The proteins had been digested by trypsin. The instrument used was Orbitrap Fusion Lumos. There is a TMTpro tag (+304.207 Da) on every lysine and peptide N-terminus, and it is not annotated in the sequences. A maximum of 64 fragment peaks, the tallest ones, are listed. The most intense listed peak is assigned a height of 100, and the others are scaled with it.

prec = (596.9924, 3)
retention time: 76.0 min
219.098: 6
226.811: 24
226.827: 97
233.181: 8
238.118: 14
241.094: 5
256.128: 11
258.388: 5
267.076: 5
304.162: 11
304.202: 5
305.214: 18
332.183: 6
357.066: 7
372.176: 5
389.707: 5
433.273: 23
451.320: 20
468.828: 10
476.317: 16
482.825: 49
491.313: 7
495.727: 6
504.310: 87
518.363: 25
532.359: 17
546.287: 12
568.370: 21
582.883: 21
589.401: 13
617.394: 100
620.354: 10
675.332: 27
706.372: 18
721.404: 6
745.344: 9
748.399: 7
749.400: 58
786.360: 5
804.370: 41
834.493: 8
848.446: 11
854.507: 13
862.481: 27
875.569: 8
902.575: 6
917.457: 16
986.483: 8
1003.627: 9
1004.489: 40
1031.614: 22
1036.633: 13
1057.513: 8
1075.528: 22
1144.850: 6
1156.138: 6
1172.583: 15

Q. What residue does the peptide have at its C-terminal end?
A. Arginine, R.

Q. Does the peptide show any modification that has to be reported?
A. Yes. Modification entry: deamidation on Q10.

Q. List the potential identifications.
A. AGALPASLEQ(deam)LEER, almost certain

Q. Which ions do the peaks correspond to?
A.
m/z 617.394: b4
m/z 504.310: b3
m/z 804.370: y6
m/z 1004.489: y8
m/z 675.332: y5
m/z 433.273: b2
m/z 1075.528: y9
m/z 305.214: whole tag
m/z 917.457: y7
m/z 476.317: a3
m/z 1172.583: y10
m/z 238.118: int. PAS-H2O
m/z 589.401: a4
m/z 854.507: b7-H2O
m/z 546.287: y4
m/z 304.162: y2
m/z 256.128: int. PAS
m/z 1057.513: y9-H2O
m/z 986.483: y8-H2O
m/z 786.360: y6-H2O
m/z 372.176: int. LEQ(deam)

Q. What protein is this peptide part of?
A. Protein translocase subunit SecD (secD, Q6MKZ2), residues 376 to 389.

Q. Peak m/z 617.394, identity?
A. m/z 617.394 is identified as b4, representing the first 4 residues (AGAL), charge 1+.